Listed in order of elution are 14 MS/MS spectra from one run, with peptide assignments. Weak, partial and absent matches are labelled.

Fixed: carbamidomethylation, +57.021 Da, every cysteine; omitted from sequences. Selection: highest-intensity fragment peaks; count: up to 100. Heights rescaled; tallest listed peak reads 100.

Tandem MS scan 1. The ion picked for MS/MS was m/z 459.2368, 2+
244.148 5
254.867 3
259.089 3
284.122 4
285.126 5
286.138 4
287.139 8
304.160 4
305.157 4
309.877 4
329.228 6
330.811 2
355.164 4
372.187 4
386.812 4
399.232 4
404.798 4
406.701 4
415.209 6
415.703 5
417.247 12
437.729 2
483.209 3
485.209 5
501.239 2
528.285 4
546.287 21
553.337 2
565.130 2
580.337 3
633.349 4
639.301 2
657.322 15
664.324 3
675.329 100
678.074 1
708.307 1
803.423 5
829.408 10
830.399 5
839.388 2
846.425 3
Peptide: AK(+43.01)EELER (confidence 0.90)
Modified residues: carbamylation on K2
Stretches of unproven order: E6-R7
Marked peaks: {"675.329": "y5", "546.287": "y4", "657.322": "y5-H2O", "417.247": "y3", "829.408": "y6-NH3", "415.209": "y6-NH3++", "372.187": "b3", "399.232": "y3-H2O", "355.164": "b3-NH3", "304.160": "y2", "846.425": "y6"}

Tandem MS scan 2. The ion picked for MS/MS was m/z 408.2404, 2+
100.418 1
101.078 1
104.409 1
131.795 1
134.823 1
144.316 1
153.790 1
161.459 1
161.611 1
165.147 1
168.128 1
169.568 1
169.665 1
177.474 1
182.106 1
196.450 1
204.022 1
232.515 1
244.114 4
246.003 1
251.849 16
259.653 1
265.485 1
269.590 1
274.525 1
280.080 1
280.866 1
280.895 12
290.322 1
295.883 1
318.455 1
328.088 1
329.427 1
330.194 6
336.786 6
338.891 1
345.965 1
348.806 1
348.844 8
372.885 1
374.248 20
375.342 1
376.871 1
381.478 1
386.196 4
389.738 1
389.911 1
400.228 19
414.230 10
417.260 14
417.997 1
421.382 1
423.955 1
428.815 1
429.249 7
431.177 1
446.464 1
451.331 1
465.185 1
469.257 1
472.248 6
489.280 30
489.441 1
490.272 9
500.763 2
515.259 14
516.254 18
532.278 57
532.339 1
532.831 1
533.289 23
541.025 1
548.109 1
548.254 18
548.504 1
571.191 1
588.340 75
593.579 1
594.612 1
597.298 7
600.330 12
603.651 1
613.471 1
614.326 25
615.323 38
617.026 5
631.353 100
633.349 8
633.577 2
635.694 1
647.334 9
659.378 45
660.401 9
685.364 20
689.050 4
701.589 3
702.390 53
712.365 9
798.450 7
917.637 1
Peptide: LAVDK(+43.01)AR (confidence 0.90)
Modified residues: carbamylation on K5
Stretches of unproven order: K5-R7
Marked peaks: {"631.353": "y5", "532.278": "y4", "702.390": "y6", "614.326": "y5-NH3", "685.364": "y6-NH3", "400.228": "y3-NH3", "417.260": "y3", "515.259": "y4-NH3"}

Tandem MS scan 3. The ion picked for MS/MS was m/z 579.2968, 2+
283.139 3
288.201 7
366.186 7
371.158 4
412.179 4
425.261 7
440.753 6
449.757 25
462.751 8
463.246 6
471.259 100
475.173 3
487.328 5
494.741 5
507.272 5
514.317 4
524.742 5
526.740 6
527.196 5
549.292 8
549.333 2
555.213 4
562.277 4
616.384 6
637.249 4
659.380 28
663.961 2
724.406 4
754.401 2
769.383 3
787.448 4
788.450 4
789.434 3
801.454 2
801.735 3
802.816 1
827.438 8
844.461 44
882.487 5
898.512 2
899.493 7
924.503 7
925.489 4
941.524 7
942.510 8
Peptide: TDPGEQAK(+43.01)IR (confidence 0.30); else another sequence or form (confidence 0.70)
Marked peaks: {"471.259": "y8++", "844.461": "y7", "462.751": "y8-NH3++", "827.438": "y7-NH3", "941.524": "y8", "288.201": "y2", "924.503": "y8-NH3", "371.158": "b4", "787.448": "y6"}

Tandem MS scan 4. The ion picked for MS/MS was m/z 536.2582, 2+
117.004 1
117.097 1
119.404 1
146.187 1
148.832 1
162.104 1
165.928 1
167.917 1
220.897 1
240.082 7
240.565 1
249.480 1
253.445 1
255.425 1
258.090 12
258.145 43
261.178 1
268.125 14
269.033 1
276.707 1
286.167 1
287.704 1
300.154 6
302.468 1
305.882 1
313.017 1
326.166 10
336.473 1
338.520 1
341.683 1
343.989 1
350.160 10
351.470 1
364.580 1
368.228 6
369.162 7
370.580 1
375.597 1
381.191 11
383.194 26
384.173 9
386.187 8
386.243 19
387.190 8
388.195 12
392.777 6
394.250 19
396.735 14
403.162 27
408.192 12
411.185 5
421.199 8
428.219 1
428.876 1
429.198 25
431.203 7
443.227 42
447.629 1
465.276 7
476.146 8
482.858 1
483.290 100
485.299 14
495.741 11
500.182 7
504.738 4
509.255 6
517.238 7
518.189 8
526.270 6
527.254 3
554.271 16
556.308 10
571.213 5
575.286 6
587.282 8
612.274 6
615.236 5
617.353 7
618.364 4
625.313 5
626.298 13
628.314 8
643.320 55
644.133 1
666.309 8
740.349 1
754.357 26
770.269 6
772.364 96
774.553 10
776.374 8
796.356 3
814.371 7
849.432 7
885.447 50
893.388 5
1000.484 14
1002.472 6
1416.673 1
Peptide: ADLECPKPAA (confidence 0.99)
Modified residues: only the fixed ones
Stretches of unproven order: P8-A10
Marked peaks: {"483.290": "y5", "772.364": "y7", "643.320": "y6", "885.447": "y8", "258.145": "y3", "443.227": "y8++", "403.162": "int LEC", "754.357": "y7-H2O", "429.198": "b4", "386.243": "y4", "1000.484": "y9", "626.298": "y6-NH3", "258.090": "int CP", "386.187": "int CPK", "518.189": "int DLEC", "814.371": "b7", "300.154": "b3", "368.228": "y4-H2O", "411.185": "b4-H2O", "571.213": "b5-H2O", "527.254": "parent-H2O++", "796.356": "b7-H2O"}

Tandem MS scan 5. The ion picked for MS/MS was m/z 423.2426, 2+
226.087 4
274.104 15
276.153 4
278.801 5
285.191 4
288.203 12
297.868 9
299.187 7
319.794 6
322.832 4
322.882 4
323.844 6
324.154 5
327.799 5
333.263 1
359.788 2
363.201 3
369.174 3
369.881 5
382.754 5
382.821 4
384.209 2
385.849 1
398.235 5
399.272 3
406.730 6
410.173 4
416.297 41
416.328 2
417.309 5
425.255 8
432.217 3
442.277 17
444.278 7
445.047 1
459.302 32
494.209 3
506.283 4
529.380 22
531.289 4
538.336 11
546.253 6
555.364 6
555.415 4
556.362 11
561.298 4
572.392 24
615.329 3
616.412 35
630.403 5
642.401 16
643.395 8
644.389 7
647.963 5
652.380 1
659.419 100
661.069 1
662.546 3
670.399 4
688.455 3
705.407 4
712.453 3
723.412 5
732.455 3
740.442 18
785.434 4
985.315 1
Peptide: DASLK(+43.01)LR (confidence 0.90)
Modified residues: carbamylation on K5
Stretches of unproven order: D1-A2, L6-R7
Marked peaks: {"659.419": "y5", "459.302": "y3", "572.392": "y4", "442.277": "y3-NH3", "642.401": "y5-NH3", "274.104": "b3", "288.203": "y2", "555.364": "y4-NH3", "369.174": "b4-H2O", "712.453": "y6-H2O"}

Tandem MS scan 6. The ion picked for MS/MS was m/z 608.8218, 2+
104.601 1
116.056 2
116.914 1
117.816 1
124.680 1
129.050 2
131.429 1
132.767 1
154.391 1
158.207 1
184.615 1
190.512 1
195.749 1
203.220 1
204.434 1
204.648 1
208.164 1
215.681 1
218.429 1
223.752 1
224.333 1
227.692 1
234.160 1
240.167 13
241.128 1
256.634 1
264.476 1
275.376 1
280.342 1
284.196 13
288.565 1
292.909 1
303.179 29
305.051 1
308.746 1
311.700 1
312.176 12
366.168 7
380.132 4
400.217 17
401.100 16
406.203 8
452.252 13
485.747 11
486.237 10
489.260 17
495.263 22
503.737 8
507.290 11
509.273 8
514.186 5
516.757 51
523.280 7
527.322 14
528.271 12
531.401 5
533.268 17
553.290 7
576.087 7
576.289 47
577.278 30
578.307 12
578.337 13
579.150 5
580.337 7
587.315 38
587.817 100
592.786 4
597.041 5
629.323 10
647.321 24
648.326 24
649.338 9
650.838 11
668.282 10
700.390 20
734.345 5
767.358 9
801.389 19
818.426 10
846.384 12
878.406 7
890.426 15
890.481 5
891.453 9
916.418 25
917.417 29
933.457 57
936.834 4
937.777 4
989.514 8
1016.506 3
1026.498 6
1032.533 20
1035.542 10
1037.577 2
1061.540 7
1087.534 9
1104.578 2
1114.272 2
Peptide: LAVDK(+43.01)ASWQR (confidence 0.90)
Modified residues: carbamylation on K5
Stretches of unproven order: L1-A2, Q9-R10
Marked peaks: {"933.457": "y7", "516.757": "y8++", "576.289": "y4", "303.179": "y2", "917.417": "y7-NH3 M+1", "916.418": "y7-NH3", "647.321": "y5", "1032.533": "y8", "801.389": "y6-NH3", "489.260": "y3", "284.196": "b3", "312.176": "b6-H2O++", "818.426": "y6", "629.323": "y5-H2O", "553.290": "b5-NH3"}

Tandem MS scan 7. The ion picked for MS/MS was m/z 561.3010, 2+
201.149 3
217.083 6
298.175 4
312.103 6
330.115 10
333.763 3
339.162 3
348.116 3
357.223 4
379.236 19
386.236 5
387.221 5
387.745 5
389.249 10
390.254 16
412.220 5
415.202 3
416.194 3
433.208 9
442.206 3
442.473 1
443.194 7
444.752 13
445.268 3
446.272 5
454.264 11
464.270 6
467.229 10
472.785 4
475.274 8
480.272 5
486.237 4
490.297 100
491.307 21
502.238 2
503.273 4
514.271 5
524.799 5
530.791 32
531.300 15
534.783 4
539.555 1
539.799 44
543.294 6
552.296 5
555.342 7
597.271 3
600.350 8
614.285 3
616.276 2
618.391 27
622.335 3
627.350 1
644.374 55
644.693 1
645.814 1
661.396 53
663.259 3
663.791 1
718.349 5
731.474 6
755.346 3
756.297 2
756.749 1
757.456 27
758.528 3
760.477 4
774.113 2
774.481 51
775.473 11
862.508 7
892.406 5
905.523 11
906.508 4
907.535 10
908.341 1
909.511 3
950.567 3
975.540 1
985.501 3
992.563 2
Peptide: ESMLK(+43.01)TTLR (confidence 0.90)
Modified residues: carbamylation on K5
Stretches of unproven order: T7-R9
Marked peaks: {"490.297": "y4", "644.374": "y5-NH3", "661.396": "y5", "774.481": "y6", "757.456": "y6-NH3", "379.236": "y6-NH3++", "444.752": "y7-NH3++", "905.523": "y7", "330.115": "b3-H2O", "389.249": "y3", "443.194": "b4-H2O", "217.083": "b2", "552.296": "parent-H2O++", "387.745": "y6++", "386.236": "int LK(+43.01)T", "614.285": "b5-H2O", "348.116": "b3", "992.563": "y8", "975.540": "y8-NH3"}

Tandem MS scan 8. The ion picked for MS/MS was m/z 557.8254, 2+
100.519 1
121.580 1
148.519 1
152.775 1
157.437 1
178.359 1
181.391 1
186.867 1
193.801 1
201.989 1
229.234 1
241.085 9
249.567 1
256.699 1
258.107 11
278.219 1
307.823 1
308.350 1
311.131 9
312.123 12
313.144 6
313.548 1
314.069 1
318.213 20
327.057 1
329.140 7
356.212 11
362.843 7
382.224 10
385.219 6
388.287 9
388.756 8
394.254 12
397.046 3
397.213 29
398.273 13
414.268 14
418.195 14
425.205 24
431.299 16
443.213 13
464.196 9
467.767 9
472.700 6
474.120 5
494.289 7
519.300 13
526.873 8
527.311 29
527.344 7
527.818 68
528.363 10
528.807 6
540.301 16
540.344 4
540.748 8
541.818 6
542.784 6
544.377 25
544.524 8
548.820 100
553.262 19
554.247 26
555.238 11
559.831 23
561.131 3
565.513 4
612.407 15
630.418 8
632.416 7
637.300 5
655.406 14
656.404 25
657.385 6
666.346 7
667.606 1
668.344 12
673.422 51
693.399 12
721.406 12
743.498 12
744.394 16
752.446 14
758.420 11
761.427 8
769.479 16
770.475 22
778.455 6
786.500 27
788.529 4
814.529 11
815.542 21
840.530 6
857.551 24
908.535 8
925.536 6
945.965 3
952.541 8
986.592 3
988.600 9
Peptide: QEALELIKK(+43.01) (confidence 0.80); else QEALELIK(+43.01)K (confidence 0.05)
Same sequence; the site is what is uncertain.
Marked peaks (best match): {"548.820": "parent-H2O++", "673.422": "y5", "786.500": "y6", "554.247": "b5-NH3", "544.377": "y4", "656.404": "y5-NH3", "425.205": "b4-NH3", "857.551": "y7", "318.213": "y2", "553.262": "b5-H2O", "769.479": "y6-NH3", "431.299": "y3", "655.406": "y5-H2O", "414.268": "y3-NH3", "443.213": "int EALE", "312.123": "b3-NH3", "258.107": "b2", "241.085": "b2-NH3", "311.131": "b3-H2O", "329.140": "b3", "666.346": "b6-H2O", "840.530": "y7-NH3", "925.536": "b8", "986.592": "y8"}

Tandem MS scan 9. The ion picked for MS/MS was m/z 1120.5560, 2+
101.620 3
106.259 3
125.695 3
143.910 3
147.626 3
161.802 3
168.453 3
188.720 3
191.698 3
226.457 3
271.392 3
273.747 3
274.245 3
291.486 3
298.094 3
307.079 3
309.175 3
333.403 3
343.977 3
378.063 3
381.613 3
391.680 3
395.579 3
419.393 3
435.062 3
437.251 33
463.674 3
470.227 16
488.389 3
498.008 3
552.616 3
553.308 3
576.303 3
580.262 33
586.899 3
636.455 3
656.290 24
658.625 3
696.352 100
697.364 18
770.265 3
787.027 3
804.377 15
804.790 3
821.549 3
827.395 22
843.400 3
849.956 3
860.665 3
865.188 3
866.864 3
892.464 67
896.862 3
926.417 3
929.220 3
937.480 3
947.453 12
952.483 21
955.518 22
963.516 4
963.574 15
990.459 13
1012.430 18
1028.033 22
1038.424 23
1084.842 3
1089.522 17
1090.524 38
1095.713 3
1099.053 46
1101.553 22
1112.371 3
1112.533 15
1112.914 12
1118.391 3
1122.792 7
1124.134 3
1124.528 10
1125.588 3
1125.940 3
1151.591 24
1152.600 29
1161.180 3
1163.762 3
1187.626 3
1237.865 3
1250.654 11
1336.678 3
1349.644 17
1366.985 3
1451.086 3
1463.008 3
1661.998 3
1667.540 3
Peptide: GEPVSADK(+43.01)YVTSAPVPEPEPK (confidence 0.40); else another sequence or form (confidence 0.60)
Marked peaks: {"696.352": "y6", "892.464": "y8", "1152.600": "y11 M+1", "1151.591": "y11", "656.290": "b7", "827.395": "b8", "1089.522": "b10", "470.227": "b5", "990.459": "b9", "1250.654": "y12", "963.516": "y9", "576.303": "y11++"}

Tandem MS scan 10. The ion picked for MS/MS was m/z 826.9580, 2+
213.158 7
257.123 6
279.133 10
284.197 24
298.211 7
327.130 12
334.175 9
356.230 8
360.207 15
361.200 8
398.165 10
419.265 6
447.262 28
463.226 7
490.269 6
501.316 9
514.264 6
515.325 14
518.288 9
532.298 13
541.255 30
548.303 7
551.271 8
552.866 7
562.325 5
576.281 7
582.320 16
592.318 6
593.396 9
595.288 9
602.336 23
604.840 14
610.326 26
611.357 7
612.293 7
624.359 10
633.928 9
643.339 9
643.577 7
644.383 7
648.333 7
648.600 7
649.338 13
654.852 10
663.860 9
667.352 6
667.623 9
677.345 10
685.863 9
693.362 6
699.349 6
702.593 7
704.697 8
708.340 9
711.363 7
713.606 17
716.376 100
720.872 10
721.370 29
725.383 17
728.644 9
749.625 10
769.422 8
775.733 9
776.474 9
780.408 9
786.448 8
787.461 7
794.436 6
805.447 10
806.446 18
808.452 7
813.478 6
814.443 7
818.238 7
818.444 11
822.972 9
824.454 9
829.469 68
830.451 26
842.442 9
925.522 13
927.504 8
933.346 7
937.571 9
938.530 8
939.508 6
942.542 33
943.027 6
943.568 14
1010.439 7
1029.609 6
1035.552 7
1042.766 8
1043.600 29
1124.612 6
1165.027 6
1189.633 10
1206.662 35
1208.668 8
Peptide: LVAYYTLINAK(+43.01)GQR (confidence 0.80); else another sequence or form (confidence 0.20)
Marked peaks: {"716.376": "y6", "829.469": "y7", "1206.662": "y10", "942.542": "y8", "1043.600": "y9", "447.262": "b4", "610.326": "b5", "284.197": "b3", "602.336": "y5", "806.446": "b7-H2O", "925.522": "y8-NH3", "818.444": "parent-NH3++", "720.872": "y12++", "1189.633": "y10-NH3", "334.175": "int VAY", "824.454": "b7", "213.158": "b2", "711.363": "b6", "419.265": "a4", "514.264": "y4-NH3", "592.318": "b5-H2O", "667.352": "b12-NH3++", "693.362": "b6-H2O", "699.349": "y6-NH3"}

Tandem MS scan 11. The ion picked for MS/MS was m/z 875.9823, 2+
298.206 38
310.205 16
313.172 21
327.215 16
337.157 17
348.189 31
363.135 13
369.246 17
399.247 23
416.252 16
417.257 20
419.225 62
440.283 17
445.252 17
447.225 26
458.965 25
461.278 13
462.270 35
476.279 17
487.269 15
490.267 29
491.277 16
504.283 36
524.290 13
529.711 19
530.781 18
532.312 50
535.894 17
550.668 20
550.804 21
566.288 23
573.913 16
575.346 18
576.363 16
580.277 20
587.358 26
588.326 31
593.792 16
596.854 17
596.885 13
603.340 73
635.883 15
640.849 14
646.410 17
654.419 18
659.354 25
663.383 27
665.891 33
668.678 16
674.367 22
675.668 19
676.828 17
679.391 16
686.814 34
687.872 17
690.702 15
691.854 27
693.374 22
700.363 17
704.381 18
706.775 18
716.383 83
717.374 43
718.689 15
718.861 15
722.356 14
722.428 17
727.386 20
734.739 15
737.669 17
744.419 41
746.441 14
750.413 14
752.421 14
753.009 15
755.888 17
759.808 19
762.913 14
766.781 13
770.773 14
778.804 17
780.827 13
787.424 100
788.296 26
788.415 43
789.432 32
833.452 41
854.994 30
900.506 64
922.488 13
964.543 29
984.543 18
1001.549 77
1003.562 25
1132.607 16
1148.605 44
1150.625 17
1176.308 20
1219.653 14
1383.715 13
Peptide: ALLAYAFTLAGNQAK(+43.01)R (confidence 0.90)
Modified residues: carbamylation on K15
Stretches of unproven order: A1-L3, N12-Q13, A14-R16
Marked peaks: {"787.424": "y7", "716.383": "y6", "1001.549": "y9", "603.340": "b6", "900.506": "y8", "419.225": "int LAYA", "532.312": "b5", "1148.605": "y10", "833.452": "b8-H2O", "348.189": "int LAY", "964.543": "b9", "691.854": "y12++", "659.354": "y5", "566.288": "y10-NH3++", "399.247": "y3-H2O", "727.386": "y13++", "417.257": "y3", "369.246": "b4", "722.428": "a7", "718.861": "y13-NH3++", "1219.653": "y11", "750.413": "b7", "461.278": "int LLAY"}

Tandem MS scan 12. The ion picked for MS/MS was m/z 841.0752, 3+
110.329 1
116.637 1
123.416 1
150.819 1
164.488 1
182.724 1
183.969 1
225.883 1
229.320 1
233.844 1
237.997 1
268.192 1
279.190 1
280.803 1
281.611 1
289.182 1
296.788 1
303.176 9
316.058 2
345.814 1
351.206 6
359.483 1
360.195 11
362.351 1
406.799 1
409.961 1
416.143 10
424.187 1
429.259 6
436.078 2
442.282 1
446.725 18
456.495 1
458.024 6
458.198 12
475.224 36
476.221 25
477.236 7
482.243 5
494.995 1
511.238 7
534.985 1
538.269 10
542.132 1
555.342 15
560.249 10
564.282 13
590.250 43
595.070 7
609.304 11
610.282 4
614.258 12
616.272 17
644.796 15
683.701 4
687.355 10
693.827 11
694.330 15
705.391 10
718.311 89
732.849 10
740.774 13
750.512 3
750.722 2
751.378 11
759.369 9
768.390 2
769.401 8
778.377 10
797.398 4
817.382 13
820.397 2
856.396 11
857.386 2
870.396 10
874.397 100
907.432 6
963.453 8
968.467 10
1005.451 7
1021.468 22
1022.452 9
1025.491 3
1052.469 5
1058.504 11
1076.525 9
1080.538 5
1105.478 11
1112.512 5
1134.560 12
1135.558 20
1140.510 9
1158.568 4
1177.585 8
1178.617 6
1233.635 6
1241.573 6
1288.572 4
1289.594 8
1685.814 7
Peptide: FLYGESVDGTAFVIFGVQDGDQR with an M+1 precursor (confidence 0.99)
Modified residues: none
Stretches of unproven order: F1-E5, S6-A11, G20-D21, Q22-R23
Marked peaks: {"874.397": "y8", "718.311": "y6", "590.250": "y5", "475.224": "y4", "1021.468": "y9", "1135.558": "y10 M+1", "817.382": "y7", "458.198": "y4-NH3", "1134.560": "y10", "856.396": "y8-H2O", "416.143": "int QDGD", "778.377": "b7-H2O", "303.176": "y2", "1140.510": "b11", "511.238": "y9++", "1685.814": "b16-H2O", "1233.635": "y11", "610.282": "b5", "768.390": "y14-NH3++", "857.386": "y8-NH3"}

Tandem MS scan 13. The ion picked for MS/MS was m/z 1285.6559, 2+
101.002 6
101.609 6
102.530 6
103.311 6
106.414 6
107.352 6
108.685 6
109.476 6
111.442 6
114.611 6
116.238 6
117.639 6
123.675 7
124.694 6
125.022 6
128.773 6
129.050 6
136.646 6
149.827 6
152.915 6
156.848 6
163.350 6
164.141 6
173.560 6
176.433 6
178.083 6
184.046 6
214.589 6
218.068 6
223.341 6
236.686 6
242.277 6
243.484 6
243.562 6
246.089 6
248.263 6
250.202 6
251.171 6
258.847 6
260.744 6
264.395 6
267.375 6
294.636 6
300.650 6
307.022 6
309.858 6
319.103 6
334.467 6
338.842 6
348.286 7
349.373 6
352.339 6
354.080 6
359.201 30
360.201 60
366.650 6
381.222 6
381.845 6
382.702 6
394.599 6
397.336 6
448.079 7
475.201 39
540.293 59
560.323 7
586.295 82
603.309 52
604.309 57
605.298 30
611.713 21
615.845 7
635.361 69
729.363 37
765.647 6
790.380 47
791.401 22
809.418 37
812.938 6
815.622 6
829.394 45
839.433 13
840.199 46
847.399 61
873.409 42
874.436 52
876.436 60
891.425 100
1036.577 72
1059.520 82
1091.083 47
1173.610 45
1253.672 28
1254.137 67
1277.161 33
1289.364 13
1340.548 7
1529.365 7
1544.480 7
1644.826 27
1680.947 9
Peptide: M(+15.99)LETIWTPALSFQPVGFYLPSR with an M+1 precursor (confidence 0.25); else another sequence or form (confidence 0.75)
Marked peaks: {"891.425": "b7", "1059.520": "b9", "586.295": "b5-H2O", "635.361": "y5", "604.309": "b5", "790.380": "b6", "873.409": "b7-H2O", "359.201": "y3", "839.433": "y7"}

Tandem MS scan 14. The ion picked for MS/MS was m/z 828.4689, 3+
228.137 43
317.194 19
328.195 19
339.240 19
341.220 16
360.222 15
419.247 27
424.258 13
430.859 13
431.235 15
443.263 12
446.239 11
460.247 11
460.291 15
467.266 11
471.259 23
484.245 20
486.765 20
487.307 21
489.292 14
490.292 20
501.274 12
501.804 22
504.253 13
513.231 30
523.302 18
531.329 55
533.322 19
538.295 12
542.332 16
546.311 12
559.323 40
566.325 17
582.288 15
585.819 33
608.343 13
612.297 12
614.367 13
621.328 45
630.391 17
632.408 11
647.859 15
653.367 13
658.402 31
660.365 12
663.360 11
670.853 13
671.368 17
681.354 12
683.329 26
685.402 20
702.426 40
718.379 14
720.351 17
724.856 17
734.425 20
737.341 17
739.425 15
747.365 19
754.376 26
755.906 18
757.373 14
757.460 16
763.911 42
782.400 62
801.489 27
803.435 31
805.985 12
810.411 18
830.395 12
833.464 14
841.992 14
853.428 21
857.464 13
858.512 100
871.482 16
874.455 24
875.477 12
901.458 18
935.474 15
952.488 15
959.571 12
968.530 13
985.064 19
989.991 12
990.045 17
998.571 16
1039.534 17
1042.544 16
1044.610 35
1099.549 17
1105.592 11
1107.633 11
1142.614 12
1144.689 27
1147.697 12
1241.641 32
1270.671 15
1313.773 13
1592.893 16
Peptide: AGVLFAVTDPAQAVVSVGVK(+43.01)LTAAR (confidence 0.90)
Modified residues: carbamylation on K20
From protein: Collagen type XVIII alpha 1 chain (COL18A1, F1N6W9)
Location: 538-562
Stretches of unproven order: A1-V3, T8-D9, P10-A11, S16-V17, L21-T22, A23-R25
Marked peaks: {"858.512": "y8", "531.329": "y5", "228.137": "b3", "702.426": "y6", "559.323": "b6", "1044.610": "y10", "1241.641": "b13", "658.402": "b7", "801.489": "y7", "874.455": "b9", "685.402": "y6-NH3", "328.195": "int GVK(+43.01)", "317.194": "y3", "990.045": "y20-NH3++", "566.325": "int PAQAVV", "998.571": "y20++", "341.220": "b4", "1592.893": "y16-NH3", "1042.544": "b11", "1313.773": "y13", "968.530": "b20-NH3++"}

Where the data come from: Protein cleavage by trypsin. Spectra from maXis.